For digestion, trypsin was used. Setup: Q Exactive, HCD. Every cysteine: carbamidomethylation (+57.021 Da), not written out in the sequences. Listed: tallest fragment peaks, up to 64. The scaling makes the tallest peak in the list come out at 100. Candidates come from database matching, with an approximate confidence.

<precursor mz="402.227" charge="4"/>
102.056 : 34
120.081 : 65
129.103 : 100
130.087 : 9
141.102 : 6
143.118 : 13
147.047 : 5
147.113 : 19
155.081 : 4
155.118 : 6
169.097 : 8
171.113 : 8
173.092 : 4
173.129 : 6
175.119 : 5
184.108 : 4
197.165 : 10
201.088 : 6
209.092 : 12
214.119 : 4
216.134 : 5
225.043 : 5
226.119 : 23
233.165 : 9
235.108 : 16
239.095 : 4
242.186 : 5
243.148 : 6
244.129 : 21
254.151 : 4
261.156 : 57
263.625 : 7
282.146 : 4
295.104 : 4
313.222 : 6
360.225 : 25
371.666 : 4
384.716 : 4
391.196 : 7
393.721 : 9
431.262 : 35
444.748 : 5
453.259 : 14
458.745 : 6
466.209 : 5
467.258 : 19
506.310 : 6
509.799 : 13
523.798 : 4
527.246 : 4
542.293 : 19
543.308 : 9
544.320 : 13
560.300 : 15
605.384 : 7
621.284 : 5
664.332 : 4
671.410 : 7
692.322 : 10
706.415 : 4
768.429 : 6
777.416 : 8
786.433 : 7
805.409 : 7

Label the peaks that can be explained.
147.113 -> y1+, 261.156 -> y2+, 360.225 -> y3+, 431.262 -> y4+, 216.134 -> y4++, 560.300 -> y5+, 242.186 -> b2+, 313.222 -> b3+, 671.410 -> b6+, 786.433 -> b7+, 393.721 -> b7++, 467.258 -> b8++, 523.798 -> b9++, 129.103 -> y1-H2O+, 130.087 -> y1-NH3+, 243.148 -> y2-H2O+, 244.129 -> y2-NH3+, 542.293 -> y5-H2O+, 768.429 -> b7-H2O+, 384.716 -> b7-H2O++, 458.745 -> b8-NH3++, 143.118 -> internal AV-CO, 155.081 -> internal AT-H2O, 171.113 -> internal AV, 173.092 -> internal AT, 201.088 -> internal EA, 214.119 -> internal VN, 391.196 -> internal KDF, 102.056 -> immonium E, 120.081 -> immonium F

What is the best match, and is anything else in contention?
1. KIATEKDFLEAVNK	99%

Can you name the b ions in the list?
b2, b3, b6, b7, b8 and b9.

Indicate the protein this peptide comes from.
26S proteasome regulatory subunit 7 (PSMC2, P35998), residues 402 to 415.

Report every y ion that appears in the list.
y1, y2, y3, y4 and y5.

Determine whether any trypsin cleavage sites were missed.
Yes; the enzyme missed 2, after K1 and K6.